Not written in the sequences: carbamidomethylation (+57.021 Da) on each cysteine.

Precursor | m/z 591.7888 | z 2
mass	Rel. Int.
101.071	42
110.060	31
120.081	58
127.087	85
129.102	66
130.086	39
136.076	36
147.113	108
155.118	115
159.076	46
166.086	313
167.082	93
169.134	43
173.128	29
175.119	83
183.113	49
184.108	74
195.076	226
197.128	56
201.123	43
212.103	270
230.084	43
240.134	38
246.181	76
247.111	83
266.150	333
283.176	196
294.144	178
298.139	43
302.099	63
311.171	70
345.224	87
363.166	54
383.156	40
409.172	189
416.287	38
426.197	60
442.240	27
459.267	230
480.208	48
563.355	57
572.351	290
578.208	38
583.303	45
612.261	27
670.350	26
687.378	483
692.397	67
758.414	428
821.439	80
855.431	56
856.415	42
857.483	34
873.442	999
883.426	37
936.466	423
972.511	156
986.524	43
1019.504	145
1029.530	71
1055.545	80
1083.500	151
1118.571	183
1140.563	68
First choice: VM[Oxidation]DEEFGIVK
Est. probability: 0.99
PTMs: oxidation on M2
Calculated monoisotopic mass: 1181.5638 Da
Intensity explained: 19%
Order not shown by the fragments: G7-I8
Assignments: y1 (147.11) | y2 (246.18) | y4 (416.29) | y5 (563.36) | y6 (692.40) | y7 (821.44) | y8 (936.47) | y9 (1083.50) | b2 (247.11) | y1-18 (129.10) | y1-17 (130.09) | y9-64 (1019.50) | b2-64 (183.11) | b3-64 (298.14) | Imm-F (120.08)

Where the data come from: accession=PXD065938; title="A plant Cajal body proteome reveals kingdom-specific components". Species: Nicotiana benthamiana. Sample details: material: leaf nuclear fractions and isolated Cajal bodies; extract: fluorescence-activated sorted nuclei and particles, crosslink reversed; method: label-free, Orbitrap Exploris 480, top20 HCD; pooled peak list. The proteins had been digested by trypsin. Peaks come from MaxQuant's processed lists, in which most multiply charged fragments are given as 1+.